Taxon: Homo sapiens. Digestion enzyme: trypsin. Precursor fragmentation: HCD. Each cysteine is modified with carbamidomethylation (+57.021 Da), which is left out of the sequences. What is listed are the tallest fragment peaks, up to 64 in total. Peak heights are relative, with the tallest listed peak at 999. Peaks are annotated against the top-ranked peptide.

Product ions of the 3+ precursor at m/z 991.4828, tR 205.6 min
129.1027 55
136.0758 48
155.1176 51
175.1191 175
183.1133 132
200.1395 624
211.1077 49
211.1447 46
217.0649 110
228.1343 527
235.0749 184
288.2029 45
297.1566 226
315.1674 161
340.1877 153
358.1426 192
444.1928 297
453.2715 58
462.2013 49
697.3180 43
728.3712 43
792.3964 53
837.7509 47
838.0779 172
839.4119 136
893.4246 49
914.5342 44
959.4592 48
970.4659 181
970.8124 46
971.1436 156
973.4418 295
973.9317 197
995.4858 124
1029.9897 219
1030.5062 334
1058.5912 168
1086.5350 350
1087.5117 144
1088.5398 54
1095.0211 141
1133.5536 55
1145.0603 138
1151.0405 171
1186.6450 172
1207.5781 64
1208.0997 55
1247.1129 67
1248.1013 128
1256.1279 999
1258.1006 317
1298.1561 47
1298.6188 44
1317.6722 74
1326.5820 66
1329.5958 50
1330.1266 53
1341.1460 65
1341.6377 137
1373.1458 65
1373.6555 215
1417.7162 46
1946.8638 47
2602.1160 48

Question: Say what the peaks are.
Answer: 175.1191 is y1, 288.2029 is y2, 914.5342 is y9, 1058.5912 is y11, 1186.6450 is y12, 1317.6722 is y13, 792.3964 is y15^2+, 893.4246 is y17^2+, 973.4418 is y18^2+, 1029.9897 is y19^2+, 1086.5350 is y20^2+, 1151.0405 is y21^2+, 1207.5781 is y22^2+, 1256.1279 is y23^2+, 1373.1458 is y25^2+, 228.1343 is b2, 315.1674 is b3, 462.2013 is b4, 1247.1129 is y23-H2O^2+, 1341.1460 is y25-CH4SO^2+, 211.1077 is b2-NH3, 297.1566 is b3-H2O, 444.1928 is b4-H2O, 200.1395 is a2, 211.1447 is int PL, 217.0649 is int SM(+15.99)-H2O, 235.0749 is int SM(+15.99), 340.1877 is int PLE, 453.2715 is int PLEL, 1341.6377 is y25-CH4SO^2+ 13C

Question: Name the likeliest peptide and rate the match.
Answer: NLSM(+15.99)PLELICSDEHMQGSGSLAQAVIR - 0.99

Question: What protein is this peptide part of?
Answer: E3 ubiquitin-protein ligase RNF213 (RNF213, Q63HN8), residues 3888 to 3914.

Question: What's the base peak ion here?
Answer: m/z 1256.1279 is due to y23^2+, that is, the last 23 residues (PLELICSDEHMQGSGSLAQAVIR), charge 2+.

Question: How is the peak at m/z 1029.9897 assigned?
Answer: m/z 1029.9897, ion y19^2+, the last 19 residues (ICSDEHMQGSGSLAQAVIR), charge 2+.